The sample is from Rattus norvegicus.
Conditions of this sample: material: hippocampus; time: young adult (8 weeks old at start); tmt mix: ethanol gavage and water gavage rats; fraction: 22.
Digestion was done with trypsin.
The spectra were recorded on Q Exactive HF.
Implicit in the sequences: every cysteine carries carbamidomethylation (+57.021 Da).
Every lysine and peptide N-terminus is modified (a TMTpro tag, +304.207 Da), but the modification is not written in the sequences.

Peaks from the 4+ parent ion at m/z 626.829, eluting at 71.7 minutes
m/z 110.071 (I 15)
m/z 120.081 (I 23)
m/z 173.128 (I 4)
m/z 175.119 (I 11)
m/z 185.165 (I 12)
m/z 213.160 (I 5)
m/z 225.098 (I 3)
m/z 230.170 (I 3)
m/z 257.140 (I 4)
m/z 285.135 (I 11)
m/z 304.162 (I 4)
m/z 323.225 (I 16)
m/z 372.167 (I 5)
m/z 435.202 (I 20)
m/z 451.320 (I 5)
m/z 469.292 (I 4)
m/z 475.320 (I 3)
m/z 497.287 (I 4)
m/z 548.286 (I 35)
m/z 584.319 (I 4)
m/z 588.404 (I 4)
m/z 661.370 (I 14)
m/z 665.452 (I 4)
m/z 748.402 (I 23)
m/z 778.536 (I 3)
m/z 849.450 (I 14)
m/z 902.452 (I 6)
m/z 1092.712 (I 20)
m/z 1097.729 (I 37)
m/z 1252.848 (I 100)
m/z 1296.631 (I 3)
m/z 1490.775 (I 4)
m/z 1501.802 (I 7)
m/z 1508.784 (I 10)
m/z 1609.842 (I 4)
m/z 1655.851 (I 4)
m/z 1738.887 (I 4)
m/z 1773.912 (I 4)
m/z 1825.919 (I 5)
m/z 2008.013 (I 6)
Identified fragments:
| m/z | ion |
|---|---|
| 175.119 | y1 +R |
| 304.162 | y2 +E |
| 435.202 | y3 +M |
| 548.286 | y4 +L |
| 661.370 | y5 +L |
| 748.402 | y6 +S |
| 849.450 | y7 +T |
| 1508.784 | b13 |
| 1655.851 | b14 +F |
| 1490.775 | b13-H2O |
| 1738.887 | b15-H2O |
| 1825.919 | b16-H2O |
| 225.098 | internal HS |
| 257.140 | internal FH-CO |
| 285.135 | internal FH |
| 372.167 | internal FHS |
| 110.071 | Imm-H |
| 120.081 | Imm-F |
Peptide candidates: {"LVFHSFGGGTGSGFTSLLMER": "90%"}
Modified residues: only the fixed ones
Molecular formula: C107[13C]7H175N27[15N]2O32S
Monoisotopic mass: 2503.2854 Da
Intensity explained: 45%
Bonds covered: 8 of 20
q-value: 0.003
Neutral mass: 2503.287 Da
Termini: one end was not made by the enzyme
Order not fixed by the main ion series: L1-G13